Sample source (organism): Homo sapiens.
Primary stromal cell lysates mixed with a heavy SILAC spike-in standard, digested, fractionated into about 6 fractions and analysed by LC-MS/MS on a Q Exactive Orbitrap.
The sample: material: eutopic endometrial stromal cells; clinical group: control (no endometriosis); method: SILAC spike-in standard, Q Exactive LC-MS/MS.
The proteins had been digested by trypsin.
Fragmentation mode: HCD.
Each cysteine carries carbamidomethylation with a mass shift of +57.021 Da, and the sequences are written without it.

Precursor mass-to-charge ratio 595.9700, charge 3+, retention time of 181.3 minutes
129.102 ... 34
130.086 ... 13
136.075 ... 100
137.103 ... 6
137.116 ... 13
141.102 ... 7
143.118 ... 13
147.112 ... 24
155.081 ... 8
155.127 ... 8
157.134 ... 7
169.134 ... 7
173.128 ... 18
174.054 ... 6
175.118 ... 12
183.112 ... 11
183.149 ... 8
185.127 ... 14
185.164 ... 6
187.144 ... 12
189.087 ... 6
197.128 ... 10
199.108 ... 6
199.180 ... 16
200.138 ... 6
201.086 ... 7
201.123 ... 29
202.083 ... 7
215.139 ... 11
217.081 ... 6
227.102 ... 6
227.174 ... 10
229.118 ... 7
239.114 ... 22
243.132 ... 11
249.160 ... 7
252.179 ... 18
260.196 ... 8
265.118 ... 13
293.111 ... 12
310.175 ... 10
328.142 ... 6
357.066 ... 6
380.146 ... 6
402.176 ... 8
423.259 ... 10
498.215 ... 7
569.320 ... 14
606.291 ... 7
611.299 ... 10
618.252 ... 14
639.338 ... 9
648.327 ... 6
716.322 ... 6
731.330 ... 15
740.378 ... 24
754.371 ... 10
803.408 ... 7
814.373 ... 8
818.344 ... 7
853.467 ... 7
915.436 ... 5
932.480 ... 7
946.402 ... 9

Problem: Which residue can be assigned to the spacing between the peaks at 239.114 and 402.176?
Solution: The two peaks differ by 163.062; this matches tyrosine (Y), residue mass 163.063.

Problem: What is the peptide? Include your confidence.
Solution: THYSELTTLTSQ(+0.98)YIK
Chance of being right: 99%
Could also be: none in contention

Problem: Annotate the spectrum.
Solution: {"y1": 147.11, "y2": 260.20, "y3": 423.26, "y5": 639.34, "y6": 740.38, "y7": 853.47, "b2": 239.11, "b3": 402.18, "b5": 618.25, "b6": 731.33, "y1-H2O": 129.10, "y1-NH3": 130.09, "b7-H2O": 814.37, "internal YSE": 380.15, "Y immonium": 136.08}

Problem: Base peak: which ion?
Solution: Peak at m/z 136.075, assigned Y immonium: the immonium ion of tyrosine.

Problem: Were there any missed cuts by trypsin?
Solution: None present.